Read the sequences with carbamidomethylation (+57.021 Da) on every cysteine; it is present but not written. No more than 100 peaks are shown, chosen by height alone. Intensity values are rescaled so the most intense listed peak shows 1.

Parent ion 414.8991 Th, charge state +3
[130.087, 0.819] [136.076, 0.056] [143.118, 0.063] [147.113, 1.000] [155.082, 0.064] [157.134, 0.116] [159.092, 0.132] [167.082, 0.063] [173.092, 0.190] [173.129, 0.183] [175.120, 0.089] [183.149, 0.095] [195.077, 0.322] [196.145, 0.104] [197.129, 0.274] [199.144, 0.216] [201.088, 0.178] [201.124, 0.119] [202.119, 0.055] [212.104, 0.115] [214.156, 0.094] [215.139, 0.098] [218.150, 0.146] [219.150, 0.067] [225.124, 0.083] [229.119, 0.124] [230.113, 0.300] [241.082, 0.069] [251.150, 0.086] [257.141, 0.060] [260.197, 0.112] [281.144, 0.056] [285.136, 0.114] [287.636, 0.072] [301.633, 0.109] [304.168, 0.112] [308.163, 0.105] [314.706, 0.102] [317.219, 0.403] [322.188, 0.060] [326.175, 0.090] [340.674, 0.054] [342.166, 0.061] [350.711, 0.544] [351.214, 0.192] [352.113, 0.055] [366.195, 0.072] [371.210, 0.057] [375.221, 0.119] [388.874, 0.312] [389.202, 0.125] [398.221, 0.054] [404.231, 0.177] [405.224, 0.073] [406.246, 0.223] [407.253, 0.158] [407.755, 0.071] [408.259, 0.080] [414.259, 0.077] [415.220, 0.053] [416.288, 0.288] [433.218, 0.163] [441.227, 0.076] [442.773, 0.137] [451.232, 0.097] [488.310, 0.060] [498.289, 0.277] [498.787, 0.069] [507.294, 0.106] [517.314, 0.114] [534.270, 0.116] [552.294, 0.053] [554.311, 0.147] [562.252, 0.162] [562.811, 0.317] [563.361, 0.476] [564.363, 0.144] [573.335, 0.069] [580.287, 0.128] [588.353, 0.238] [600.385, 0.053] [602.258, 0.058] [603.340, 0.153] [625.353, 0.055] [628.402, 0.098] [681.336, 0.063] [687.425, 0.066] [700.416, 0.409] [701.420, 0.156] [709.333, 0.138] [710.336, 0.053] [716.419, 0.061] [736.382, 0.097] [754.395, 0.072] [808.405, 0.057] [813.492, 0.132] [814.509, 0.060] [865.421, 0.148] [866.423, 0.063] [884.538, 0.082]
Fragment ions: 147.113 -> y1 +K, 260.197 -> y2 +L, 317.219 -> y3 +G, 563.361 -> y5 +FV, 700.416 -> y6 +H, 350.711 -> y6++, 884.538 -> y8 +AL, 442.773 -> y8++, 507.294 -> y9++ +E, 230.113 -> b2 +TQ, 340.674 -> b6++, 130.087 -> y1-NH3, 498.289 -> y9-H2O++, 562.811 -> y10-NH3++, 212.104 -> b2-H2O, 202.119 -> a2, 304.168 -> internal FVG, 322.188 -> internal ALH, 398.221 -> internal LHF, 441.227 -> internal HFVG, 451.232 -> internal EALH, 351.214 -> y6++ M+1, 498.787 -> y9-H2O++ M+1, 564.363 -> y5 M+1, 701.420 -> y6 M+1
Putative peptide: TQEALHFVGLK, 0.99
Mods: none
Elemental formula: C57H91N15O16
Theoretical neutral mass: 1241.6768 Da
Bond coverage: 7 of 10
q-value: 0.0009
Neutral mass: 1241.675 Da
Termini: one end was not made by the enzyme
Residues whose order the peaks leave open: T1-Q2, A4-L5, F7-V8

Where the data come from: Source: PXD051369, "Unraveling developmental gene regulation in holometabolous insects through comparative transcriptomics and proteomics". The sample under study is from Bombyx mori. Conditions of this sample: material: whole animal; time: pupa, day 3 post-pupation; stage: pupa. Protease used: trypsin. Instrument: Orbitrap Exploris 480; fragmentation: HCD.